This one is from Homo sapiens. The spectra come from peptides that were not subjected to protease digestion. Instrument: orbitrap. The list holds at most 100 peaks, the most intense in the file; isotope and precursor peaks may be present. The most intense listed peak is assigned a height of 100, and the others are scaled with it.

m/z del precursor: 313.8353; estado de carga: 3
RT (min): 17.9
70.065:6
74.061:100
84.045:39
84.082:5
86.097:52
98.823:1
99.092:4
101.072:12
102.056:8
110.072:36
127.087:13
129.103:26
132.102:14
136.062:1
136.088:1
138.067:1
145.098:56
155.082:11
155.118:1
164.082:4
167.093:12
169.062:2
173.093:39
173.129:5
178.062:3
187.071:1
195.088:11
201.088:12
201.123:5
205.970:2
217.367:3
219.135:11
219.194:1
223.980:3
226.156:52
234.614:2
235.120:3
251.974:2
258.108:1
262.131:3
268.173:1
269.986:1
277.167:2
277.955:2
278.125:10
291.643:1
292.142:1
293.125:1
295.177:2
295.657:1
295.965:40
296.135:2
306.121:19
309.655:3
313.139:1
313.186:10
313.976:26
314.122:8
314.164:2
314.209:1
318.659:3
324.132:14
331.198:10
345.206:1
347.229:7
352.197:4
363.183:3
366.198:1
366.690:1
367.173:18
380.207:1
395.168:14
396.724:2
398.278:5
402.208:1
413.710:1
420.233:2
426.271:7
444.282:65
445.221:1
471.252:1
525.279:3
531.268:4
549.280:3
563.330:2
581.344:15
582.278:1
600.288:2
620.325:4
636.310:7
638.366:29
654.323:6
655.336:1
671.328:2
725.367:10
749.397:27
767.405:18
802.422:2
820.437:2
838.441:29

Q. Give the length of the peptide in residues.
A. 9 residues.

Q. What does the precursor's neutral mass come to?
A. 938.484 Da. Working: subtract the proton mass 1.00728 from the m/z, then multiply by 3.

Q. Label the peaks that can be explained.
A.
y1: 132.102
y2: 219.135
y3: 347.229
y4: 444.282
y5: 581.344
y6: 638.366
y7: 767.405
y8: 838.441
b2: 173.093
y2-H2O: 201.123
y4-H2O: 426.271
y5-H2O: 563.330
y7-H2O: 749.397
y8-H2O: 820.437
b2-H2O: 155.082
a1: 74.061
a2: 145.098
internal GH-CO: 167.093
internal EG-H2O: 169.062
internal EG: 187.071
internal GH: 195.088
internal AE: 201.088
internal PK: 226.156
internal HP: 235.120
internal AEG: 258.108
internal GHP: 292.142
internal PKS-H2O: 295.177
internal EGH-H2O: 306.121
internal PKS: 313.186
internal EGH: 324.132
internal AEGH: 395.168
imm. P: 70.065
imm. E-H2O: 84.045
imm. K-NH3: 84.082
imm. L/I: 86.097
imm. E: 102.056
imm. H: 110.072

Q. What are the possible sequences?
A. TAEGHPKSL
Estimated confidence: 99%

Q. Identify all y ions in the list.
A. y1, y2, y3, y4, y5, y6, y7 and y8.

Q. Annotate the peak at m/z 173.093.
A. Identity of m/z 173.093: b2 - the first 2 residues (TA), charge 1+.